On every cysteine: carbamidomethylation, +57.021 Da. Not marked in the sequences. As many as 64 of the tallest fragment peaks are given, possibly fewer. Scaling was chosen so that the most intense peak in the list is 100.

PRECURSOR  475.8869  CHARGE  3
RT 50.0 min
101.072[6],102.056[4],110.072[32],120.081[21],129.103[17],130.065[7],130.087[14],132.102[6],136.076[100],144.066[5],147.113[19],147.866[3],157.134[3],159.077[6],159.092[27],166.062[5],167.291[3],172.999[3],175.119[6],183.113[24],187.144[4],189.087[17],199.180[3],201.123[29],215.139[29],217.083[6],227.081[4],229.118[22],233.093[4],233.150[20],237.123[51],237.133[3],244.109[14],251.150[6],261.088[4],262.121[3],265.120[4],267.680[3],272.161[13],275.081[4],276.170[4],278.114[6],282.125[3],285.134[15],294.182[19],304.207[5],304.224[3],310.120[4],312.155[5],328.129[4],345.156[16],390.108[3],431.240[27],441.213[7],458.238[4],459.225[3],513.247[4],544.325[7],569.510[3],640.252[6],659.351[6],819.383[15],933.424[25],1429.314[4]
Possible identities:
- LDTYNCDLHFK (confidence 0.75)
- IDTYNCDLHFK (confidence 0.25)
The I/L forms fit the peaks equally well.
Peak annotations for the leading candidate:
imm. H: 110.072
imm. F: 120.081
y1-H2O: 129.103
y1-NH3: 130.087
imm. Y: 136.076
y1: 147.113
int(DT-CO): 189.087
a2: 201.123
int(DT): 217.083
b2: 229.118
int(TY-CO): 237.123
int(LH): 251.150
int(TY): 265.120
int(NC): 275.081
y2-H2O: 276.170
int(YN): 278.114
int(HF): 285.134
y2: 294.182
b3-H2O: 312.155
int(NCD): 390.108
y3: 431.240
int(DLHF): 513.247
y4: 544.325
y5: 659.351
y6: 819.383
y7: 933.424

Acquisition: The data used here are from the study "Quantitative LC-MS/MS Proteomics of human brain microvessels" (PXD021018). The sample under study is from Homo sapiens. Sample conditions: material: brain microvessels; extract: tryptic peptides (FASP). Protein cleavage by trypsin. The measurements used Q Exactive HF as the mass spectrometer and HCD for fragmentation.